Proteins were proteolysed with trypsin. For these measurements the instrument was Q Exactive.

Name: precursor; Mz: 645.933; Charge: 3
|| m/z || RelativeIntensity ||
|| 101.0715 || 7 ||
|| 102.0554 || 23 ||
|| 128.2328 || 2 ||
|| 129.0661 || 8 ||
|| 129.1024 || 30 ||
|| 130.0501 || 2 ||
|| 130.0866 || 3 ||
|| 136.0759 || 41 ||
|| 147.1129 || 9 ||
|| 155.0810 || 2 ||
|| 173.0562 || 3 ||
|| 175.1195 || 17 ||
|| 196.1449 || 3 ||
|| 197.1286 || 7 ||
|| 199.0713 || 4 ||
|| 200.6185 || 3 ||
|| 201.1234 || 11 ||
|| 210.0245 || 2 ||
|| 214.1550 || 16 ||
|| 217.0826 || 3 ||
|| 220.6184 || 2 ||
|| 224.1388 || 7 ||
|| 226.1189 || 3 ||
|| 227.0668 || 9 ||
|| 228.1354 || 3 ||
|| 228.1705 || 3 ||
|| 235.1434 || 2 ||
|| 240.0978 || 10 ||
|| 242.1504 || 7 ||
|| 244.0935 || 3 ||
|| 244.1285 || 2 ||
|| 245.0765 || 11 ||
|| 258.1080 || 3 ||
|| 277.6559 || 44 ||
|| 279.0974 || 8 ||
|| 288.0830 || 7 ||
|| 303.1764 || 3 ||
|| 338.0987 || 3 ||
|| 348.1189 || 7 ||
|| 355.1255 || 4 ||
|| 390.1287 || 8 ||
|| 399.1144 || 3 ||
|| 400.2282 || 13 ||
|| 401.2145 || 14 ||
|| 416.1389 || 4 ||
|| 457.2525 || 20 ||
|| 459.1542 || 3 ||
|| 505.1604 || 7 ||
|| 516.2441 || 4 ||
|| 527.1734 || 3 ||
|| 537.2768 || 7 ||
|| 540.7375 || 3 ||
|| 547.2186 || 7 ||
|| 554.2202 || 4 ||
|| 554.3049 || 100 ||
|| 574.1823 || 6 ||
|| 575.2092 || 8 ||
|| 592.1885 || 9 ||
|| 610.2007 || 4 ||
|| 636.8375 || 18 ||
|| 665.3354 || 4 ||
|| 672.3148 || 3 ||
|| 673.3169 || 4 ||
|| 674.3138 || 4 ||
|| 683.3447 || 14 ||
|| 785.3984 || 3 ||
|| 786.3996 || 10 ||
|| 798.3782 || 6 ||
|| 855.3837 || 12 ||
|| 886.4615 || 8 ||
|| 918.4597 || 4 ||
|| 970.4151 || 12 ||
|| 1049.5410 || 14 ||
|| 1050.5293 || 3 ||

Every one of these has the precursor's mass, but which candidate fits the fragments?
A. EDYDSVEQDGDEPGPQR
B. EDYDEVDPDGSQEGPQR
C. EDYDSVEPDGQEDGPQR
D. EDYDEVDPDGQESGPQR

Option A: EDYDSVEQDGDEPGPQR. Ion matches (b and y): 13 for A, 6 for B, 7 for C and 7 for D.

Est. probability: 99%
Peak identities: y5 (554.30) | y5²⁺ (277.66) | Y immonium (136.08) | a1 (102.06) | y4 (457.25) | y1 (175.12) | y6 (683.34) | y3 (400.23) | y8 (855.38) | y9 (970.42) | b2 (245.08) | internal EQ-H2O (240.10) | b2-H2O (227.07) | b5-H2O (592.19) | internal DY (279.10) | b3-H2O (390.13) | Q immonium (101.07) | internal DGD (288.08) | y5-NH3 (537.28) | b4-H2O (505.16) | y7 (798.38) | y6-H2O (665.34) | internal QDGD (416.14) | b5 (610.20) | internal DG (173.06) | y10-H2O²⁺ (540.74) | internal EQ (258.11) | a2 (217.08) | internal QD (244.09) | internal PQ (226.12) | y3²⁺ (200.62) | y2 (303.18) | y4-NH3²⁺ (220.62) | internal PG (155.08)